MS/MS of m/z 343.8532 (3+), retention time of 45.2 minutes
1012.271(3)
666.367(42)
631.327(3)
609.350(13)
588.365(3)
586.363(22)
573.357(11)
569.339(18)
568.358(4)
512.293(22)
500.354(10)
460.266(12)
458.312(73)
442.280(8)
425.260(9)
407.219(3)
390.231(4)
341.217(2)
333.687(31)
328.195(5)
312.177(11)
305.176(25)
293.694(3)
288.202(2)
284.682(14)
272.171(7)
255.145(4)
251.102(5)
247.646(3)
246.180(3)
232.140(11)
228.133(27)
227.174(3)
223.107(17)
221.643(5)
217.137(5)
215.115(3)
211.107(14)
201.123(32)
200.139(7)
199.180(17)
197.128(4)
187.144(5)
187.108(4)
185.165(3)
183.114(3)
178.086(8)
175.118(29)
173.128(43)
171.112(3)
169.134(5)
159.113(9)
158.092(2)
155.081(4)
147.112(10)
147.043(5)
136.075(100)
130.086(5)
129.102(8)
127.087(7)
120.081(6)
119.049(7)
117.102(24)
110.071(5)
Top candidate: YSLGPSLHR
Confidence: 99%
Modified residues: none | Chemical formula: C46H72N14O13 | Calculated monoisotopic mass: 1028.5403 Da | Mass error: -2.5 ppm | Explained intensity: 39% | Bond coverage: 7 of 8 | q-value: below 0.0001 | Observed mass: 1028.538 Da
Ion assignments:
175.118: y1
312.177: y2
425.260: y3
512.293: y4
609.350: y5
305.176: y5^2+
666.367: y6
333.687: y6^2+
390.231: y7^2+
251.102: b2
158.092: y1-17
247.646: y4-18^2+
223.107: a2
110.071: Imm-H
136.075: Imm-Y

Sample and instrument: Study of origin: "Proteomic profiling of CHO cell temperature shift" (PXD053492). The sample was obtained from Cricetulus griseus. Sample details: strain: CHO-K1 (monoclonal antibody producing); material: cells; medium: SFM-II; treatment: temperature shift to 31 °C. The enzyme used for digestion was trypsin. Data were collected with HCD fragmentation on Orbitrap Eclipse.